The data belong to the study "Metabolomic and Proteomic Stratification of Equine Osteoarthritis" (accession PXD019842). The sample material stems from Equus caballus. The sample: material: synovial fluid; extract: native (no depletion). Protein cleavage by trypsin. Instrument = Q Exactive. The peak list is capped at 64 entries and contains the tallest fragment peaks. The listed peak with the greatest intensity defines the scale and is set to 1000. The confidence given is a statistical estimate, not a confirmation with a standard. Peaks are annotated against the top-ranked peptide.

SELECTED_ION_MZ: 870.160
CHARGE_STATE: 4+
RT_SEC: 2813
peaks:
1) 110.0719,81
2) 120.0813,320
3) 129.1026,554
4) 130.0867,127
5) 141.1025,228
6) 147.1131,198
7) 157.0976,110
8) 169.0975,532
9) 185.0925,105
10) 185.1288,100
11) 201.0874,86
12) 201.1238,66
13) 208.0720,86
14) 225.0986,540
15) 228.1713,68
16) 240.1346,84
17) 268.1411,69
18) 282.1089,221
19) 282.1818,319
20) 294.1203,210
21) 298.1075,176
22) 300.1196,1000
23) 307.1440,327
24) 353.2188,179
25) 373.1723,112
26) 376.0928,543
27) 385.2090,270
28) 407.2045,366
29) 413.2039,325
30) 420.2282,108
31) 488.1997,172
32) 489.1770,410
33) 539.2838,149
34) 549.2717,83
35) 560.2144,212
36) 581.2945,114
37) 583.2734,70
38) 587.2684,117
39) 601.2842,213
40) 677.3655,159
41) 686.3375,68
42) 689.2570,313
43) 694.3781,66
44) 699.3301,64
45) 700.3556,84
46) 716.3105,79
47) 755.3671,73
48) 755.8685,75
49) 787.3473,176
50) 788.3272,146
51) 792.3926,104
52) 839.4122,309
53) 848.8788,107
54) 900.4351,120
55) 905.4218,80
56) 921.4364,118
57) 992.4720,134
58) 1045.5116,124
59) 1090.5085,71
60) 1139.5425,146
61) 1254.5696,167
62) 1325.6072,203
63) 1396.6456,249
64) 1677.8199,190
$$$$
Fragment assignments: {"147.1131": "y1", "307.1440": "y2", "420.2282": "y3", "549.2717": "y4", "677.3655": "y5", "792.3926": "y6", "921.4364": "y7", "992.4720": "y8", "1139.5425": "y9", "1254.5696": "y10", "1325.6072": "y11", "1396.6456": "y12", "755.3671": "y13++", "1677.8199": "y15", "839.4122": "y15++", "1045.5116": "y19++", "225.0986": "b2", "376.0928": "b3", "489.1770": "b4", "560.2144": "b5", "689.2570": "b6", "788.3272": "b7", "129.1026": "y1-H2O", "130.0867": "y1-NH3", "141.1025": "int PA-CO", "157.0976": "int PS-CO", "169.0975": "int PA", "185.0925": "int PS", "185.1288": "int IA", "201.0874": "int AE", "228.1713": "int VK", "282.1089": "int PSD-H2O", "282.1818": "int LPA", "300.1196": "int PSD", "353.2188": "int PALA", "373.1723": "int KED", "413.2039": "int DLPS", "488.1997": "int KEDD", "539.2838": "int PALAAD", "581.2945": "int PSDLPA", "110.0719": "imm. H", "120.0813": "imm. F", "755.8685": "y13++ M+1"}
Best match: SHC(+47.98)IAEVKEDDLPSDLPALAADFAEDKEIC(+57.02)K (prob. 0.90)
Calculated monoisotopic mass: 3476.5963 Da; Share of listed intensity explained: 79%; Backbone bonds with an ion: 21 of 30; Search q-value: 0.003; Protein match: Albumin (ALB, P35747); Location: 310-340